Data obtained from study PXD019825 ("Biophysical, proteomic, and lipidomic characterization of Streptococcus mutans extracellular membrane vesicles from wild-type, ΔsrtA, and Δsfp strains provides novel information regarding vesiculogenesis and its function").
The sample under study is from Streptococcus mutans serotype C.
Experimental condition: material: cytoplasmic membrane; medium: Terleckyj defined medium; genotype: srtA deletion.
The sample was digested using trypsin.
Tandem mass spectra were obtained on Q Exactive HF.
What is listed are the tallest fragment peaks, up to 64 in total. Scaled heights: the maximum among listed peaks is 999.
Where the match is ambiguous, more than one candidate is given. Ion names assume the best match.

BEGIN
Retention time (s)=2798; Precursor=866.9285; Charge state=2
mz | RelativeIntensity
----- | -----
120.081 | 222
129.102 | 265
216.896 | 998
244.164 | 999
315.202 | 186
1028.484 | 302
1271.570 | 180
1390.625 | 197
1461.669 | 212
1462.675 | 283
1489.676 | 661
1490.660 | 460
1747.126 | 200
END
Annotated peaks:
| m/z | ion |
|---|---|
| 244.164 | y2 |
| 315.202 | y3 |
| 1028.484 | b10 |
| 1271.570 | b13 |
| 1489.676 | b15 |
| 129.102 | y1-H2O |
| 120.081 | imm. F |
Putative IDs:
1. ERGLETAVGDEGGFAPK 90%
Elemental formula: C74H117N21O27; Calculated mass: 1731.8428 Da; Error: -0.2 ppm; Matched intensity: 55%; Bonds covered: 4 of 16; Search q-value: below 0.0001; Protein's organism: Streptococcus mutans; Observed mass: 1731.842 Da; Order taken from the database: E1-D10, E11-G13, P16-K17